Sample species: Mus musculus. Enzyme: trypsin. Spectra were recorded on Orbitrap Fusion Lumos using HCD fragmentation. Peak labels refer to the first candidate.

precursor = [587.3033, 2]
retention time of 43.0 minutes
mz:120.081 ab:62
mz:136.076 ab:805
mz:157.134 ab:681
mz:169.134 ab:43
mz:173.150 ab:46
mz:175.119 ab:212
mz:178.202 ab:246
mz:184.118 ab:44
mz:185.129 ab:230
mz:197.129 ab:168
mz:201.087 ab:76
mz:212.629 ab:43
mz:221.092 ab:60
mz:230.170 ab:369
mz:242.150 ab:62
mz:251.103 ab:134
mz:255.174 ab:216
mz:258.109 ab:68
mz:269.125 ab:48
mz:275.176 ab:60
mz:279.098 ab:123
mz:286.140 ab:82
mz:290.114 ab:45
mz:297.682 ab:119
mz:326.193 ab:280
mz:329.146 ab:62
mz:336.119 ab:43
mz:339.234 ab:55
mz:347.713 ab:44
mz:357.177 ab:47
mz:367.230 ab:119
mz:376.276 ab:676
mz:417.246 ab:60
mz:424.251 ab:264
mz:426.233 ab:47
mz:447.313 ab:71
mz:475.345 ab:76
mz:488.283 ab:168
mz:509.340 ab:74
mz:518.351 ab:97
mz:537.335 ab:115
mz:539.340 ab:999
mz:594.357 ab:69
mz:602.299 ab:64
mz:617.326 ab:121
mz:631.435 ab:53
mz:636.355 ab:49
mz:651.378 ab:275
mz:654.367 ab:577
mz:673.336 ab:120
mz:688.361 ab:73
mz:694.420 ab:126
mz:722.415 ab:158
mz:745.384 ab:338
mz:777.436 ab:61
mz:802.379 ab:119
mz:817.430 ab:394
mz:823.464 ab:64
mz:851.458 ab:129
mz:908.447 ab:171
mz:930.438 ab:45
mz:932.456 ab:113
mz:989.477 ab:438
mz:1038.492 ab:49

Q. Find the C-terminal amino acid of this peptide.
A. K, lysine.

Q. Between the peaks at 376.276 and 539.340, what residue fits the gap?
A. The residue matching the gap of 163.064 is tyrosine (Y), residue mass 163.063.

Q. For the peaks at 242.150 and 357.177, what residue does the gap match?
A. The residue mass of aspartate (D) is 115.027, which matches the gap of 115.027.

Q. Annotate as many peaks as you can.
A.
Y immonium: 136.08
a2: 157.13
b2: 185.13
cleaved tag: 230.17
b3: 242.15
DY-CO internal: 251.10
DY internal: 279.10
LGD internal: 286.14
GDY internal: 336.12
b4: 357.18
y1: 376.28
y2: 539.34
y3-H2O: 636.36
y3: 654.37
y4: 817.43
y5: 932.46
y6: 989.48

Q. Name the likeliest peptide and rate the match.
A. ALGDYDYK(tmt), 99%

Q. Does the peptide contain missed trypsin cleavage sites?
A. There are none.

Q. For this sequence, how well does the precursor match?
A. Theoretical m/z 587.3031; mass error +0.3 ppm.

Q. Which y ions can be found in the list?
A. y1, y2, y3, y4, y5 and y6.

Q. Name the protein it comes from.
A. Protein phosphatase 1B (Ppm1b, P36993), residues 201 to 208.